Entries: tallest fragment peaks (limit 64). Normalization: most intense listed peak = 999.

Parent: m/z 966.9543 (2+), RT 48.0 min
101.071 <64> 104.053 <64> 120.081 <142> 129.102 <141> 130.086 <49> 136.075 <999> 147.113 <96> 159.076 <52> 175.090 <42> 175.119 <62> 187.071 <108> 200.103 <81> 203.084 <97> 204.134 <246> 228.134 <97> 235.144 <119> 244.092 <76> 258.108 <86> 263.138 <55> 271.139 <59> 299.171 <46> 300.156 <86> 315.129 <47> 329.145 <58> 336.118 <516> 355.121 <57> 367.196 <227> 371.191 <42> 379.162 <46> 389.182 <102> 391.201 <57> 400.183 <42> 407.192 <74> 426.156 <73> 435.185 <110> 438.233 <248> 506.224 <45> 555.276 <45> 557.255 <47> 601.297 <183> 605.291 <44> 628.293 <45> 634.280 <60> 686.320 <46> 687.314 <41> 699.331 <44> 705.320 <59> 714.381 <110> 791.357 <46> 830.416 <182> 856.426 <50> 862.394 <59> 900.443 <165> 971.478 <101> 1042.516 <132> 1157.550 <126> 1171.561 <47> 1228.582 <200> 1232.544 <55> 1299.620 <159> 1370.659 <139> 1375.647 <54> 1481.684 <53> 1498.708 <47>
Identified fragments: y1 (147.113), y2 (204.134), y3 (367.196), y4 (438.233), y5 (601.297), y6 (714.381), y8 (900.443), y9 (971.478), y10 (1042.516), y11 (1157.550), y12 (1228.582), y13 (1299.620), y14 (1370.659), y15 (1498.708), b3 (336.118), b4 (435.185), b6 (634.280), b7 (705.320), y1-H2O (129.102), y1-NH3 (130.086), y15-NH3 (1481.684), b7-H2O (687.314), a4 (407.192), int AD-CO (159.076), int AD (187.071), int QA (200.103), int VQ (228.134), int YV-CO (235.144), int AAD (258.108), int YV (263.138), int QAA (271.139), int VQA (299.171), int GEL (300.156), int DAAG (315.129), int AAAD (329.145), int AGEL (371.191), int DYVQ (506.224), immonium Q (101.071), immonium Y (136.075)
Ranked matches:
  GDYVQAAADAAGELYAYGK - 0.99
Modifications: none | Molecular formula: C86H125N21O30 | Intensity explained: 77% | Source protein: Phosphoribosyl-AMP cyclohydrolase (PCOR1329_LOCUS21886, A0ABN9RNZ8) | Location: 303-321 | Measured neutral mass: 1931.894 Da | Stretches of unproven order: G1-Y3, G12-E13

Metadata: Sample origin: Prorocentrum donghaiense. Metaproteomic comparison of field-collected cells of the bloom-forming marine dinoflagellate Prorocentrum donghaiense at non-bloom, mid-bloom and late-bloom stages, asking how high biomass growth is sustained under low CO2 and inorganic nutrients. The deposited runs appear to be high-pH fractions of peptide samples. Conditions of this sample: material: cells (field phytoplankton); setting: coastal sea, dinoflagellate bloom area; extract: tryptic peptides, high-pH reversed-phase fraction. Proteolysis was carried out with trypsin. MS2 spectra: HCD, acquired on Q Exactive HF.